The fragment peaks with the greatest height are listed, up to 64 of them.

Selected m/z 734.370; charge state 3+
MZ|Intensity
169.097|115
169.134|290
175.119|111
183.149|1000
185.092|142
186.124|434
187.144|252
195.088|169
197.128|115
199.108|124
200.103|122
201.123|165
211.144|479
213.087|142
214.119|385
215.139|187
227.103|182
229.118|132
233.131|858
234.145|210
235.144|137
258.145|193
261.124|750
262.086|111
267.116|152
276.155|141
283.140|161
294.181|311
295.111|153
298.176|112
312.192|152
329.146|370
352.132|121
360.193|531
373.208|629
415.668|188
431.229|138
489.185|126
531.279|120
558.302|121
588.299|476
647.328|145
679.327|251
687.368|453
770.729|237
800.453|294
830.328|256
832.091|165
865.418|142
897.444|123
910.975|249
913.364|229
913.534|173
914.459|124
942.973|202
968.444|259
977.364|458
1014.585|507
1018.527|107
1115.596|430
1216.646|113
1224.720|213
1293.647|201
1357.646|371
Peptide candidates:
- IPYVAQTAPFGNM[Oxidation]KDLYEK | weak, 60%
Measured neutral mass: 2200.088 Da
Fragment assignments:
- a2, 183.15
- b2, 211.14
- y2-H2O, 258.15
- y2, 276.16
- y11-CH4SO²⁺, 647.33
- y11²⁺, 679.33
- y16²⁺, 914.46
- y11-CH4SO, 1293.65
- y11, 1357.65

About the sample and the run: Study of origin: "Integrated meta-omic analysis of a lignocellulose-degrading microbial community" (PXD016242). Sample details: organism: SEM1b microbial consortium (Ruminiclostridium thermocellum, Coprothermobacter proteolyticus, Methanothermobacter thermautotrophicus and others); material: cells from culture; medium: spruce cellulose medium; time: 23 h. The protease used was trypsin. The instrument in this experiment was Q Exactive; ions were fragmented by HCD.